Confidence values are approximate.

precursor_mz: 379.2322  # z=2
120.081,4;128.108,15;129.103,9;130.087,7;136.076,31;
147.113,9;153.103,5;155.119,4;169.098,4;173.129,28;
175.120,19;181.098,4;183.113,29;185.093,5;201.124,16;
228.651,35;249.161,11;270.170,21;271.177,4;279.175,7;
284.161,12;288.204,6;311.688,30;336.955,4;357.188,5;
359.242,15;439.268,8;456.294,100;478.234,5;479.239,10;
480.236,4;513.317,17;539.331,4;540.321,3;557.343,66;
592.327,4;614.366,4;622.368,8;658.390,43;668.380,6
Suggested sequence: VTTPAIR (99%)
Formula: C33H60N10O10 | Calculated mass: 756.4494 Da | Matched intensity: 68% | Precursor neutral mass: 756.450 Da | Order not shown by the fragments: none
Annotation:
120.081,4 unknown;128.108,15 unknown;129.103,9 unknown;130.087,7 unknown;136.076,31 unknown;
147.113,9 unknown;153.103,5 unknown;155.119,4 unknown;169.098,4 internal-PA;173.129,28 a2;
175.120,19 y1;181.098,4 unknown;183.113,29 b2-H2O;185.093,5 unknown;201.124,16 b2;
228.651,35 y4(2+);249.161,11 unknown;270.170,21 y5-H2O(2+);271.177,4 y2-NH3;279.175,7 y5(2+);
284.161,12 b3-H2O;288.204,6 y2;311.688,30 unknown;336.955,4 unknown;357.188,5 unknown;
359.242,15 y3;439.268,8 y4-NH3;456.294,100 y4;478.234,5 unknown;479.239,10 unknown;
480.236,4 unknown;513.317,17 unknown;539.331,4 y5-H2O;540.321,3 y5-NH3;557.343,66 y5;
592.327,4 unknown;614.366,4 unknown;622.368,8 unknown;658.390,43 y6;668.380,6 unknown

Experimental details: Source species: Homo sapiens. The protease used was trypsin. Fragmentation: HCD.